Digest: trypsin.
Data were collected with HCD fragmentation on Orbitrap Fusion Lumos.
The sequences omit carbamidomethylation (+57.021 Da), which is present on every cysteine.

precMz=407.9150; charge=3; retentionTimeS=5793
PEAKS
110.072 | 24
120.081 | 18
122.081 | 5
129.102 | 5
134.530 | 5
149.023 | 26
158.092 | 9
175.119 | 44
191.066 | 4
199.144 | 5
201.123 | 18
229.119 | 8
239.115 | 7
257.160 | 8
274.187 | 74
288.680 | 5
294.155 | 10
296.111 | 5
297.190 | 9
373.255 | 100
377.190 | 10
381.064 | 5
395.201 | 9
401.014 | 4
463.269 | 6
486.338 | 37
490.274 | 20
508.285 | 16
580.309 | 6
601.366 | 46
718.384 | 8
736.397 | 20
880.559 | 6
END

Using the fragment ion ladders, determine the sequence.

The 3+ precursor ion, m/z 407.9150, has neutral mass 1220.723 Da.

From the C-terminus, the y series, with water plus one proton (19.018) as its origin:
y1 175.119: +156.101 = R
y2 274.187: +99.068 = V
y3 373.255: +99.068 = V
y4 486.338: +113.083 = L/I
y5 601.366: +115.028 = D
From the final y ion to the whole peptide (MH+): 620.36 = a gap that this step does not resolve

From the N-terminus, the b series, with one proton (1.007) as its origin:
b? 294.155: +293.148 = possibly H + R (order not shown)
b? 395.201: +101.046 = T
b? 508.285: +113.084 = L/I
b? 736.397: +228.112 = possibly D + L/I, or E + V, or M + P (order not shown)

From b 508.285, y 601.366 and the neutral mass: 113.09 = L/I

That gives (293.148 Da)TLLDLVVR; these steps do not settle the rest. L = Leu or Ile.

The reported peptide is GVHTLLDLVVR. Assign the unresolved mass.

- GVH: calculated 293.149, observed 293.148
Total: 1220.724 Da calculated, 1220.723 Da from the precursor.

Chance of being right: 0.99
Fragment ions: 110.072: immonium H | 129.102: a2 | 158.092: y1-NH3 | 175.119: y1 | 199.144: int(VV) | 201.123: int(LD-CO) | 229.119: int(LD) | 239.115: int(HT) | 257.160: y2-NH3 | 274.187: y2 | 294.155: b3 | 373.255: y3 | 377.190: b4-H2O | 395.201: b4 | 486.338: y4 | 490.274: b5-H2O | 508.285: b5 | 601.366: y5 | 718.384: b7-H2O | 736.397: b7